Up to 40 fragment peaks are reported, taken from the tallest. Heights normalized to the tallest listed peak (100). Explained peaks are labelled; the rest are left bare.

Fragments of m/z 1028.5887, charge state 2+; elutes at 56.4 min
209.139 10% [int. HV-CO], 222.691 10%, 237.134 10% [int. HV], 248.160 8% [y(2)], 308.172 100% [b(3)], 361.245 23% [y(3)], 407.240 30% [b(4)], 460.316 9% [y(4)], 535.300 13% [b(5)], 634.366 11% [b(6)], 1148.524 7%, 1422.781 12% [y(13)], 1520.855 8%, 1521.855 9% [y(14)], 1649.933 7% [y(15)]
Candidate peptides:
- VAHVQVGN[Deamidated]NLEHALLVLTK (confidence 40%)
- VAHVQVGNN[Deamidated]LEHALLVLTK (confidence 35%)
- VAHVQVGNNLEHALLVLTK with an M+1 precursor (confidence 5%)
Protein match: Cyclic di-AMP receptor B (darB, O31698)
Protein's organism: Bacillus subtilis
Measured neutral mass: 2055.163 Da

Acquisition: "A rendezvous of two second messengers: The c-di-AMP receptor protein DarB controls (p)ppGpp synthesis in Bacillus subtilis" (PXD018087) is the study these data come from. The sample was obtained from Bacillus subtilis subsp. subtilis str. 168. Sample conditions: strain: 168; material: affinity pull-down eluate; extract: SDS-PAGE gel band, in-gel trypsin digest. Digestion of the proteins employed trypsin. How were the ions fragmented? By HCD.